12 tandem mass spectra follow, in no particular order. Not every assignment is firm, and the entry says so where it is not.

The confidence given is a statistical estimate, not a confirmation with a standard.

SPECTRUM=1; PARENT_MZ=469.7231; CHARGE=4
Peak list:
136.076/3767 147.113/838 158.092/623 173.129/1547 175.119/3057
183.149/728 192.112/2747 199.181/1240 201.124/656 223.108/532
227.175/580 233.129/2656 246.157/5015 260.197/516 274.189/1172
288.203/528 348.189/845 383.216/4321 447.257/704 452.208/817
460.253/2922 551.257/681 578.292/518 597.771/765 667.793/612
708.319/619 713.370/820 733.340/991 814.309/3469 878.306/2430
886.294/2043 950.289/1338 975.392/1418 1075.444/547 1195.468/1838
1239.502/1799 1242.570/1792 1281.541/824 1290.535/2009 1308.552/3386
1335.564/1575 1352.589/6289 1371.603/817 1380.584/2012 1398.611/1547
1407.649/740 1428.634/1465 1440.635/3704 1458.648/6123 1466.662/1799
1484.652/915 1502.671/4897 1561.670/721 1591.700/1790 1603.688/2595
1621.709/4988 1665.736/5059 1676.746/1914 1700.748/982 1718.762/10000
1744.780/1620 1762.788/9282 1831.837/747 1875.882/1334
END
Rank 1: LPYSEFTAQFSALHAR with a calcium ion in place of two protons (+37.947 Da) (unlocalised) [90%]
Fragment assignments:
136.076,immonium Y
158.092,y1-NH3
175.119,y1
183.149,a2
192.112,y3^2
246.157,y2
383.216,y3
708.319,y12^2
1075.444,b9
1352.589,a12
1380.584,b12
1398.611,y12-NH3
1484.652,y13-H2O
1502.671,y13
1665.736,y14
1744.780,y15-H2O
1762.788,y15
1875.882,parent

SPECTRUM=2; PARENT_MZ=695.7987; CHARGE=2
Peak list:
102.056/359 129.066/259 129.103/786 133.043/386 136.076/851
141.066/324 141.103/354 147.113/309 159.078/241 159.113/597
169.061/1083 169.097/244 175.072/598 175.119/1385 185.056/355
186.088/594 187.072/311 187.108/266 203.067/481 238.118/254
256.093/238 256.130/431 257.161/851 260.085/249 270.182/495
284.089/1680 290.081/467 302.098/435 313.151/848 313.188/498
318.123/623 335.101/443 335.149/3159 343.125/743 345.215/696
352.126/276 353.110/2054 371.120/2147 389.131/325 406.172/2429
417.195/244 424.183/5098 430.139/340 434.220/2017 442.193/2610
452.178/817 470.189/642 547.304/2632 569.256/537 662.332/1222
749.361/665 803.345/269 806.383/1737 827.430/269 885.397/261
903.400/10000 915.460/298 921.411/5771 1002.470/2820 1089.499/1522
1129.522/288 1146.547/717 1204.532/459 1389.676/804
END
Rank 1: EGDSVD(-18.01)GSDLVC(+57.02)R [90%]
Explained intensity: 55% | Bond coverage: 11 of 12 | Order not fixed by the main ion series: E1-G2
Fragment assignments:
102.056,a1
133.043,immonium C(cam)
159.078,a2
159.113,internal SV-CO
169.061,b2-H2O
169.097,internal SV-H2O
175.072,internal DS-CO
175.119,y1
185.056,internal DS-H2O
187.072,b2
187.108,internal SV
203.067,internal DS
284.089,b3-H2O
302.098,b3
318.123,y2-NH3
335.149,y2
371.120,b4-H2O
389.131,b4
417.195,y3-NH3
434.220,y3
470.189,b5-H2O
547.304,y4
662.332,y5
749.361,y6
806.383,y7
885.397,y8-H2O
903.400,y8
1002.470,y9
1089.499,y10
1204.532,y11

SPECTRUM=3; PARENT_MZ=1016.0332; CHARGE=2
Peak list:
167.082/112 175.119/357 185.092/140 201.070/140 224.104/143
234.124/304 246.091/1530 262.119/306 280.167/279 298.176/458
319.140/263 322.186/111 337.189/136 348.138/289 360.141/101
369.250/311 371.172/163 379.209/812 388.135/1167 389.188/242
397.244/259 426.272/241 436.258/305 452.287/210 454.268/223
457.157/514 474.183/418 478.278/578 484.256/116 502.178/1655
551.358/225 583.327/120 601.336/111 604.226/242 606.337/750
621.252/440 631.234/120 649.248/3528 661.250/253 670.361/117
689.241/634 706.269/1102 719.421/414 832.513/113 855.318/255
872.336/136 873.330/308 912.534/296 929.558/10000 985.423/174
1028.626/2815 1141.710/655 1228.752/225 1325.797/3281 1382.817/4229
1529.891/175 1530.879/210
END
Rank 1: C(+39.99)IMNFGPSLVPLLQVGFR [70%]
Fragment assignments:
167.082,internal PS-H2O
175.119,y1
185.092,internal PS
234.124,internal NF-CO
246.091,internal MN
262.119,internal NF
280.167,internal PSL-H2O
298.176,internal PSL
319.140,internal NFG
322.186,y2
360.141,a3
379.209,y3
388.135,b3
397.244,internal PSLV
452.287,internal PLLQ
474.183,a4
478.278,y4
502.178,b4
551.358,internal PLLQV
606.337,y5
621.252,a5
631.234,b5-H2O
649.248,b5
689.241,b6-NH3
706.269,b6
719.421,y6
832.513,y7
872.336,b8-H2O
873.330,b8-NH3
912.534,y8-NH3
929.558,y8
985.423,b9-H2O
1028.626,y9
1141.710,y10
1228.752,y11
1325.797,y12
1382.817,y13
1529.891,y14

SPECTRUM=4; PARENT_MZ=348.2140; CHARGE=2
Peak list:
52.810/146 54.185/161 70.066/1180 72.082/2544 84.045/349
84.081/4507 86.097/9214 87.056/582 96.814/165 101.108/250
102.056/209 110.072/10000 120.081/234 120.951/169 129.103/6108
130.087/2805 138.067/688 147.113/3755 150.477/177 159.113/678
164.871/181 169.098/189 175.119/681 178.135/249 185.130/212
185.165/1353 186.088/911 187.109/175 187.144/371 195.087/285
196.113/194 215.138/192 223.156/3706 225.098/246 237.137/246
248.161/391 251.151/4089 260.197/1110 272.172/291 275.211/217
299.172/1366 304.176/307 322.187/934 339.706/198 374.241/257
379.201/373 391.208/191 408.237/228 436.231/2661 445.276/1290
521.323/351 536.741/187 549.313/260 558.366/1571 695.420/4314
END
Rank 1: HGAGLLK [85%]
Explained intensity: 68% | Bond coverage: 4 of 6 | Specificity: one end was not made by the enzyme | Order not fixed by the main ion series: A3-L5
Fragment assignments:
84.081,immonium K-NH3
86.097,immonium L/I
101.108,immonium K
110.072,immonium H
129.103,y1-H2O
130.087,y1-NH3
147.113,y1
186.088,internal GAG
195.087,b2
260.197,y2
299.172,internal GAGL
339.706,parent-NH3^2
408.237,a5
436.231,b5
521.323,a6
549.313,b6
558.366,y6
695.420,parent

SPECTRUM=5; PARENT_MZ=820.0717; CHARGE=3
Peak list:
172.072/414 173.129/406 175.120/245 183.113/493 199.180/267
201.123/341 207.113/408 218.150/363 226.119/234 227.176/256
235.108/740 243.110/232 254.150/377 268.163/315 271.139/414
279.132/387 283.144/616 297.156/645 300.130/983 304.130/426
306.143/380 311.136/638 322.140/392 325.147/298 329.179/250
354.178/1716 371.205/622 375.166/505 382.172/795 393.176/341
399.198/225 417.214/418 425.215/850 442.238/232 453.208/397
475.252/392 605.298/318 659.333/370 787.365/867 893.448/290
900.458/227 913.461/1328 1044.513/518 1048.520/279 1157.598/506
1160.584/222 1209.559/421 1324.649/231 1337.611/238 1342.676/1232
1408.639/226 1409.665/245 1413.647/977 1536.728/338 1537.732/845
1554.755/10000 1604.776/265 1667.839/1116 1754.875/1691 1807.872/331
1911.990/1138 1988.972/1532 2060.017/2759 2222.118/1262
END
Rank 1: GANGVAYASLPDNAIEH(+57.02)FVEQAK [55%]; alternatively GANGVAYASLPDNAIE(+57.02)HFVEQAK [15%]
Fragment assignments, taking the likeliest candidate:
172.072,internal NG
201.123,y2-NH3
207.113,internal AY-CO
218.150,y2
235.108,internal AY
243.110,b3
271.139,internal NGV
300.130,b4
304.130,internal YAS-H2O
306.143,internal AYA
322.140,internal YAS
329.179,y3-NH3
371.205,a5
382.172,b5-NH3
393.176,internal AYAS
399.198,b5
453.208,b6-NH3
475.252,y4
913.461,y16^2
1044.513,y8
1157.598,y9
1342.676,y11
1537.732,y13-NH3
1554.755,y13
1667.839,y14
1754.875,y15
1988.972,y17
2060.017,y18

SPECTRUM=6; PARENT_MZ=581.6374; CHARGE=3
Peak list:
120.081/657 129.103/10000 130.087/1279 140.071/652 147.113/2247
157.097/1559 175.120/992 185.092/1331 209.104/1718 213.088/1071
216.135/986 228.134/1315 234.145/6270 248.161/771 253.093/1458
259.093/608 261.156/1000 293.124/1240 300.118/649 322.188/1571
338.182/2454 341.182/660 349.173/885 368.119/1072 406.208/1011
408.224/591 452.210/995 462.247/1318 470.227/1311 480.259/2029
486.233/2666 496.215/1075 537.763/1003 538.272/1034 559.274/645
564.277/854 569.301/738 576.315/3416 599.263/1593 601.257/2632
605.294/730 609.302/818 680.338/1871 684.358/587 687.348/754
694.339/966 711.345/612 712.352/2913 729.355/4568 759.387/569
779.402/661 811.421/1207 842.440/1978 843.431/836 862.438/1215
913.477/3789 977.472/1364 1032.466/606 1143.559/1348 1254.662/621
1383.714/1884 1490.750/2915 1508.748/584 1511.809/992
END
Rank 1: ETKEELVALKDHDSK via the M+1 peak [99%]
Explained intensity: 57% | Bond coverage: 11 of 14 | Order not fixed by the main ion series: E1-T2, E5-V7
Fragment assignments:
129.103,y1-H2O
130.087,y1-NH3
147.113,y1
213.088,b2-H2O
216.135,y2-H2O
234.145,y2
253.093,internal DH
259.093,internal EE
341.182,b3-H2O
349.173,y3
368.119,internal DHD
470.227,b4-H2O
486.233,y4
496.215,internal KDHD
599.263,b5-H2O
601.257,y5
711.345,y6-H2O
712.352,b6-H2O
729.355,y6
811.421,b7-H2O
842.440,y7
913.477,y8
1254.662,y11
1383.714,y12
1490.750,b13-H2O
1511.809,y13

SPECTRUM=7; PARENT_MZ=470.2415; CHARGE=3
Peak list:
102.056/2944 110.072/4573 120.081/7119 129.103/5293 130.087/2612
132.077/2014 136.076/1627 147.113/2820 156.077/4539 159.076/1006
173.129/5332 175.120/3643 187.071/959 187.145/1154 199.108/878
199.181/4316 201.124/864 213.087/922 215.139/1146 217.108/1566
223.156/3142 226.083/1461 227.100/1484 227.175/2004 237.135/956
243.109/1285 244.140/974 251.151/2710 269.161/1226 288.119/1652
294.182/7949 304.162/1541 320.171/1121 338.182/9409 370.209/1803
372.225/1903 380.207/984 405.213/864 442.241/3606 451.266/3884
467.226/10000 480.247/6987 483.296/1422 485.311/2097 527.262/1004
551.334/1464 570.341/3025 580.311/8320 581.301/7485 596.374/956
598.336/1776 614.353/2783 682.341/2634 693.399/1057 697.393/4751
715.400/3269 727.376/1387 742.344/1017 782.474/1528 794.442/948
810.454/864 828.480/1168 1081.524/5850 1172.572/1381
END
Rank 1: TVHIFETTGEFK [99%]
Explained intensity: 41% | Bond coverage: 8 of 11 | Specificity: one end was not made by the enzyme | Order not fixed by the main ion series: T1-V2, G9-E10
Fragment assignments:
102.056,immonium E
110.072,immonium H
120.081,immonium F
129.103,y1-H2O
130.087,y1-NH3
147.113,y1
173.129,a2
201.124,b2
288.119,internal TGE
294.182,y2
320.171,b3-H2O
338.182,b3
405.213,y3-H2O
451.266,b4
480.247,y4
527.262,y9-H2O^2
570.341,a5
598.336,b5
682.341,y6
727.376,b6

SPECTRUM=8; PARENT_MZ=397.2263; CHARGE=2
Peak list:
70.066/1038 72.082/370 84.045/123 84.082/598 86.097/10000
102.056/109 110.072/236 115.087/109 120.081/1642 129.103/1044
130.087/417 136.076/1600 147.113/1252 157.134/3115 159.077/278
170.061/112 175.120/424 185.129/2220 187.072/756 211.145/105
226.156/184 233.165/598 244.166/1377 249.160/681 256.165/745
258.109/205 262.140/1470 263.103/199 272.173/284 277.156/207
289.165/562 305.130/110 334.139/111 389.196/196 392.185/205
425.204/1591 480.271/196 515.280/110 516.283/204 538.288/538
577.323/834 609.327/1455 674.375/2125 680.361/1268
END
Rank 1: LAALYDK [99%]
Explained intensity: 69% | Bond coverage: 6 of 6 | Specificity: one end was not made by the enzyme | Order not fixed by the main ion series: none
Fragment assignments:
84.082,immonium K-NH3
86.097,immonium L/I
129.103,y1-H2O
130.087,y1-NH3
136.076,immonium Y
147.113,y1
157.134,a2
185.129,b2
249.160,internal LY-CO
256.165,b3
262.140,y2
277.156,internal LY
392.185,internal LYD
425.204,y3
538.288,y4
609.327,y5
680.361,y6

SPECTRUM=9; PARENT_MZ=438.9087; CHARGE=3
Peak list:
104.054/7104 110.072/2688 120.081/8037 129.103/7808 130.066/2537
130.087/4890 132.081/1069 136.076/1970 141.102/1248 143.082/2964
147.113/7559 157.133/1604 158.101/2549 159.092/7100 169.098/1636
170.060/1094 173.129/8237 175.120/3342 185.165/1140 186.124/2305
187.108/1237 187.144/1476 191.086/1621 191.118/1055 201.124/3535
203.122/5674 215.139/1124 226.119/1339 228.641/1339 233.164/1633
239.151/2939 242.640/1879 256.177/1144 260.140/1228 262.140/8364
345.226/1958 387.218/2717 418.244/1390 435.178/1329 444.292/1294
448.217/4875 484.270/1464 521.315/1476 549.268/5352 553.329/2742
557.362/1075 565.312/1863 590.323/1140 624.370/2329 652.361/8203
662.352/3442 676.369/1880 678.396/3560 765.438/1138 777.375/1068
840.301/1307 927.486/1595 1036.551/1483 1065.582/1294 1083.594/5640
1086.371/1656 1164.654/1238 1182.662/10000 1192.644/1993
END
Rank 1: MVRPPALTWDK via the M+1 peak [99%]
Explained intensity: 56% | Bond coverage: 9 of 10 | Order not fixed by the main ion series: P5-A6
Fragment assignments:
104.054,immonium M
129.103,y1-H2O
130.087,y1-NH3
141.102,internal PA-CO
147.113,y1
159.092,immonium W
169.098,internal PA
187.144,internal LT-CO
203.122,a2
215.139,internal LT
242.640,b4^2
256.177,internal VR
262.140,y2
387.218,b3
448.217,y3
484.270,b4
549.268,y4
624.370,a6
652.361,b6
662.352,y5
765.438,b7
927.486,y8
1065.582,y9-H2O
1083.594,y9
1164.654,y10-H2O
1182.662,y10

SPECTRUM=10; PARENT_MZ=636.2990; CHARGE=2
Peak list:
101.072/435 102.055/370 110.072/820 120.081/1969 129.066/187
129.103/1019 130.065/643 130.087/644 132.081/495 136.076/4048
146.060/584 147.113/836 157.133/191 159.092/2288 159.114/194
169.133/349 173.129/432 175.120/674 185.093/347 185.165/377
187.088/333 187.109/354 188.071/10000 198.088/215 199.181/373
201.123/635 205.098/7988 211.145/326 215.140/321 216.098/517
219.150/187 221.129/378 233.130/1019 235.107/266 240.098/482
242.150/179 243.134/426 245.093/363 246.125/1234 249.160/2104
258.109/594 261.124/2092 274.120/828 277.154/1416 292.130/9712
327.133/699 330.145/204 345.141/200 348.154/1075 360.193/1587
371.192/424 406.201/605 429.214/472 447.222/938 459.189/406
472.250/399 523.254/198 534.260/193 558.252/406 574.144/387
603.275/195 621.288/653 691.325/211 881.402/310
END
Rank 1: YLEQSPYVSW [99%]
Explained intensity: 63% | Bond coverage: 7 of 9 | Specificity: one end was not made by the enzyme | Order not fixed by the main ion series: Y1-L2, P6-Y7
Fragment assignments:
101.072,immonium Q
102.055,immonium E
136.076,immonium Y
159.092,immonium W
159.114,internal VS-CO
185.093,internal SP
187.088,y1-H2O
187.109,internal VS
198.088,internal QS-H2O
205.098,y1
215.140,internal LE-CO
216.098,internal QS
233.130,internal PY-CO
240.098,internal EQ-H2O
243.134,internal LE
249.160,a2
258.109,internal EQ
261.124,internal PY
274.120,y2-H2O
277.154,b2
292.130,y2
327.133,internal EQS-H2O
330.145,internal SPY-H2O
345.141,internal EQS
348.154,internal SPY
360.193,internal PYV
371.192,internal LEQ
406.201,b3
447.222,internal SPYV
534.260,b4
603.275,b5-H2O
621.288,b5
881.402,b7

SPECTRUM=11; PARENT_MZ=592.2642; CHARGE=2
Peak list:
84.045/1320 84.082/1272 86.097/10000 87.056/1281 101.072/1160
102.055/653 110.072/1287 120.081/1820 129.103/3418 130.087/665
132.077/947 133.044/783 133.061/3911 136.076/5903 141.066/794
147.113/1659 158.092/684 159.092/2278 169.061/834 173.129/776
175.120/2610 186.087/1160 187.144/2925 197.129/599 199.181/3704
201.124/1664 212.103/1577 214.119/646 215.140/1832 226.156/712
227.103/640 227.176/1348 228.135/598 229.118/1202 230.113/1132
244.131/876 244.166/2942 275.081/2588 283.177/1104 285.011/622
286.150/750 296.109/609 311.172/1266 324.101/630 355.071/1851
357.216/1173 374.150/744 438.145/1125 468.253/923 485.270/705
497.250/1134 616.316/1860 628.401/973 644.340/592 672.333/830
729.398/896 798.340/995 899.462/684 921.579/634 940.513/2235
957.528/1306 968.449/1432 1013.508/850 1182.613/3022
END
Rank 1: AGTVWVNC(+57.02)YN [45%]
Fragment assignments:
87.056,immonium N
101.072,a2
133.044,immonium C(cam)
133.061,y1
136.076,immonium Y
159.092,immonium W
212.103,b3-H2O
230.113,b3
311.172,b4-H2O
438.145,y3-H2O
497.250,b5-H2O

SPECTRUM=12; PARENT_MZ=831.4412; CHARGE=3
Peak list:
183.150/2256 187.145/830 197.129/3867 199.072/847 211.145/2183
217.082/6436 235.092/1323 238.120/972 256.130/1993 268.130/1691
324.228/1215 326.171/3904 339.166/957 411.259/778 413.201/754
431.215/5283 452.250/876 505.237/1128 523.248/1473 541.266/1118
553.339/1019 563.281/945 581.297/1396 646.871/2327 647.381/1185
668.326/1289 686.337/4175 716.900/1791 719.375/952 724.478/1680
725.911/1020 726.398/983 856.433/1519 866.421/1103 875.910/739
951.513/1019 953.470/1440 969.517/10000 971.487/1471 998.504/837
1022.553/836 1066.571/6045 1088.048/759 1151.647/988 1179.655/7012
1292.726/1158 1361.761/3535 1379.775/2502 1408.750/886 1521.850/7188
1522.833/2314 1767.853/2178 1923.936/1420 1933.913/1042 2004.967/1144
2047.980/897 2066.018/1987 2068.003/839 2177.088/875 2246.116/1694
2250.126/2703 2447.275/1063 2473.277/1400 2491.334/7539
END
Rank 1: KLGHSEFGLPILSAAPSTPGTPVES [90%]
Explained intensity: 66% | Bond coverage: 11 of 24 | Specificity: one end was not made by the enzyme | Order not fixed by the main ion series: K1-G8, P16-T18, P19-T21, P22-V23, E24-S25
Fragment assignments:
183.150,internal LP-CO
197.129,internal PV
211.145,internal LP
217.082,y2-H2O
235.092,y2
238.120,internal APS-H2O
256.130,internal APS
324.228,internal LPI
326.171,internal PVE
411.259,internal PILS
413.201,y4-H2O
431.215,y4
452.250,internal PGTPV
541.266,internal PSTPGT
553.339,internal PILSAA
581.297,internal PGTPVE
646.871,b12^2
668.326,y7-H2O
686.337,y7
716.900,b14-H2O^2
725.911,b14^2
856.433,b8
951.513,b9-H2O
953.470,y10-H2O
969.517,b9
1022.553,b21-H2O^2
1066.571,b10
1179.655,b11
1292.726,b12
1361.761,b13-H2O
1379.775,b13
1408.750,y15-H2O
1521.850,b15

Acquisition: The material is from Sordaria macrospora. The study establishes TurboID-based proximity labeling (BioID) in the filamentous fungus Sordaria macrospora, using the STRIPAK complex interactor SCI1 as bait. Four biological replicates of a deletion strain complemented with SCI1-TurboID and four of a control strain expressing free TurboID were biotin-boosted, and biotinylated proteins were affinity-enriched and quantified label-free. Cleaved with trypsin. Instrument: Q Exactive HF. Fragments with a clear isotope pattern were recalculated as singly charged ions.